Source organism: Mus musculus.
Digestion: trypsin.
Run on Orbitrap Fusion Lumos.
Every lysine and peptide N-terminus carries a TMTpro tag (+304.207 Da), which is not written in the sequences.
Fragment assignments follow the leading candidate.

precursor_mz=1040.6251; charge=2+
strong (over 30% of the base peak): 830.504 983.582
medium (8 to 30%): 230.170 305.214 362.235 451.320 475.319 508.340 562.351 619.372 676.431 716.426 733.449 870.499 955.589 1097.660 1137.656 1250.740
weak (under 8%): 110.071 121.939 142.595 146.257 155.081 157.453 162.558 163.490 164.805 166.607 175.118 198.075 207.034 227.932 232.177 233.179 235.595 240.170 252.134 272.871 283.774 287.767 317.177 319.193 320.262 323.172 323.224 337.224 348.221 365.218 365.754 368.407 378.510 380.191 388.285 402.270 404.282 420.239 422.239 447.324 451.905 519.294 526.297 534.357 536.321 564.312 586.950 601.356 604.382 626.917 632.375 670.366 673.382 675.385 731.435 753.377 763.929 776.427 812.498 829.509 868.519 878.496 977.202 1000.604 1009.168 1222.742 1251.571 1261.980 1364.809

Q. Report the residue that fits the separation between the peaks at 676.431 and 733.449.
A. The match is glycine (G): gap 57.018, residue mass 57.021.

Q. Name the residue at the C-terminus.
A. Lysine, K.

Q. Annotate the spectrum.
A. [(451.320, "y1"), (508.340, "y2"), (676.431, "y4"), (733.449, "y5"), (830.504, "y6"), (1000.604, "y8"), (1097.660, "y9"), (1364.809, "y12"), (731.435, "y13 2+"), (362.235, "b1"), (475.319, "b2"), (562.351, "b3"), (619.372, "b4"), (716.426, "b5"), (870.499, "b7"), (983.582, "b8"), (1137.656, "b10"), (1250.740, "b11"), (601.356, "b4-H2O"), (447.324, "a2"), (534.357, "a3"), (955.589, "a8"), (1222.742, "a11"), (155.081, "GP internal"), (252.134, "GPP internal"), (323.172, "PGPA internal"), (365.218, "PPGL internal"), (380.191, "PGPAG internal"), (422.239, "PGLPG internal"), (519.294, "PPGLPG internal"), (305.214, "intact tag")]

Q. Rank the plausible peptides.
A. GLSGPPGLPGIPGPAGK
Assignment confidence: very high

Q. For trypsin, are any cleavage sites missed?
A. No, none.